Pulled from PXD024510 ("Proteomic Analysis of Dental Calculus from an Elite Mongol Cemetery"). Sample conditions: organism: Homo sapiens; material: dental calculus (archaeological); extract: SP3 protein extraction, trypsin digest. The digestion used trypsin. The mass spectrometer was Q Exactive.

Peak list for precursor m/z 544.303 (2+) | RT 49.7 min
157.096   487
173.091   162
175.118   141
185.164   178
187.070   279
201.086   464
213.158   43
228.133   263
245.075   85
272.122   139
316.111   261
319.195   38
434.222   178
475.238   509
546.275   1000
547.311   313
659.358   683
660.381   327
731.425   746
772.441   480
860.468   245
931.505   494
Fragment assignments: 319.195 (y3+ +ATK), 434.222 (y4+ +N(deam)), 547.311 (y5+ +I), 731.425 (y7+ +AI), 860.468 (y8+ +E), 931.505 (y9+ +A), 157.096 (b2+ +GV), 228.133 (b3+ +A), 173.091 (internal AT), 187.070 (internal N(deam)A), 201.086 (internal AE), 272.122 (internal AEA)
Proposed peptides:
  GVAEAIIN(deam)ATK: 98%
Molecular formula: C47H82N12O17 | Calculated mass: 1086.5921 Da | Matched intensity: 51% | Backbone bonds with an ion: 6 of 10 | Precursor neutral mass: 1086.591 Da | Residues the ladder does not order: G1-V2, A5-I6, A9-K11